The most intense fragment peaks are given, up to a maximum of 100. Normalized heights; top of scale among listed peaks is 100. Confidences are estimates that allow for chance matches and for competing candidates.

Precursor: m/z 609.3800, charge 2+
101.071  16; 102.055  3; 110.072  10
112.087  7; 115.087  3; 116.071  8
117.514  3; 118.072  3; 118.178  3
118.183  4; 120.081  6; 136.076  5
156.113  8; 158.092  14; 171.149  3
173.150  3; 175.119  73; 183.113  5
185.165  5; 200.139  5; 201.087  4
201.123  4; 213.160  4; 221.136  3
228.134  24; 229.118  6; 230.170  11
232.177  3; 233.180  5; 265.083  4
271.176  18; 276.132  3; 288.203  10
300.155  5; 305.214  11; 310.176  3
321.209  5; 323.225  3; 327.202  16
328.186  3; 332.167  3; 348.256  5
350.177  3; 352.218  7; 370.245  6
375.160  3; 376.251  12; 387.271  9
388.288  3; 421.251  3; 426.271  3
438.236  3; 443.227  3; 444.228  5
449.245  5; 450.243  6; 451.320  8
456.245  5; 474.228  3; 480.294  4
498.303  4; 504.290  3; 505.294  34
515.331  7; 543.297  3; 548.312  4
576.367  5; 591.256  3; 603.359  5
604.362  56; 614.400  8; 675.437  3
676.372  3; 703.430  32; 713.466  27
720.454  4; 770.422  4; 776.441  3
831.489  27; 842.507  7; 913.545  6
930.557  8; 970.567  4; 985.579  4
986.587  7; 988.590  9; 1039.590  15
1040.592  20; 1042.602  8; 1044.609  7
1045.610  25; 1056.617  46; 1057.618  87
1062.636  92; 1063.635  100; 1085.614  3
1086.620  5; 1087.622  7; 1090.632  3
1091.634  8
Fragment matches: 175.119 [y1] | 288.203 [y2] | 387.271 [y3] | 515.331 [y4] | 614.400 [y5] | 713.466 [y6] | 842.507 [y7] | 376.251 [b1] | 505.294 [b2] | 604.362 [b3] | 703.430 [b4] | 831.489 [b5] | 930.557 [b6] | 158.092 [y1-NH3] | 271.176 [y2-NH3] | 370.245 [y3-NH3] | 498.303 [y4-NH3] | 348.256 [a1] | 576.367 [a3] | 675.437 [a4] | 310.176 [internal EVV-H2O] | 327.202 [internal VVQ] | 328.186 [internal EVV] | 426.271 [internal VVQV] | 456.245 [internal EVVQ] | 101.071 [immonium Q] | 102.055 [immonium E] | 112.087 [immonium R-NH3] | 305.214 [whole tag]
Putative IDs:
#1 [+304.2071]-AEVVQVIR [high, 99%]
Chemical formula: C48[13C]7H97N13[15N]2O15
Monoisotopic mass: 1216.7464 Da
Explained intensity: 38%
Backbone bonds with an ion: 7 of 7
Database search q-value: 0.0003
Species: Homo sapiens
Observed mass: 1216.745 Da
Residues the ladder does not order: none

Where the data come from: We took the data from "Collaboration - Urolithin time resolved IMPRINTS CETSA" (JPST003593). The sample originates from Homo sapiens. Enzyme used for proteolysis: trypsin. Mass spectrometer: Q Exactive. Fragmentation method: HCD.